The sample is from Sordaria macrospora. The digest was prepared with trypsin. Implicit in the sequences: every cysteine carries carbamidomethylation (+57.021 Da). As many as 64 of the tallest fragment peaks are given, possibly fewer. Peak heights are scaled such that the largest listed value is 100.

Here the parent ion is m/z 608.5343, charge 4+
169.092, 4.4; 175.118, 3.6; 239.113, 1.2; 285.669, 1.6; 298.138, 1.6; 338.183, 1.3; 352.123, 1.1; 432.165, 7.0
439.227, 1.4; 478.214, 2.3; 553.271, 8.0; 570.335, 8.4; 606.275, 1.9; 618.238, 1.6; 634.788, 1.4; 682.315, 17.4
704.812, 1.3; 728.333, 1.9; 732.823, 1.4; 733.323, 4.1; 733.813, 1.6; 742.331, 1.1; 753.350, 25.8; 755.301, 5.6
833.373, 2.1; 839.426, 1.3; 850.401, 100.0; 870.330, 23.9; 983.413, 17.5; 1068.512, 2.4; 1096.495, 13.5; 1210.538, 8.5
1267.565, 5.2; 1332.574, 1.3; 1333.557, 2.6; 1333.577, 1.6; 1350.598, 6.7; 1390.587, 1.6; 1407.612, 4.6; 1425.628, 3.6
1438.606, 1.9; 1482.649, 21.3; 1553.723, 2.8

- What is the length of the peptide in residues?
  Number of residues: 21.

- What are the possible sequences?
  RCDWHDLLNGTGGVPAENTYR [confident, 99%]

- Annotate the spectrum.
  {"850.401": "y7", "753.350": "y6", "870.330": "b6", "1482.649": "b13", "983.413": "b7", "682.315": "y5", "1096.495": "b8", "1210.538": "b9", "553.271": "y4", "432.165": "b3", "1350.598": "b11-H2O", "755.301": "b5", "1267.565": "b10", "1407.612": "b12-H2O", "175.118": "y1", "1425.628": "b12", "833.373": "y7-NH3", "618.238": "b4", "298.138": "internal PAE", "439.227": "y3", "732.823": "b13-H2O++", "338.183": "y2"}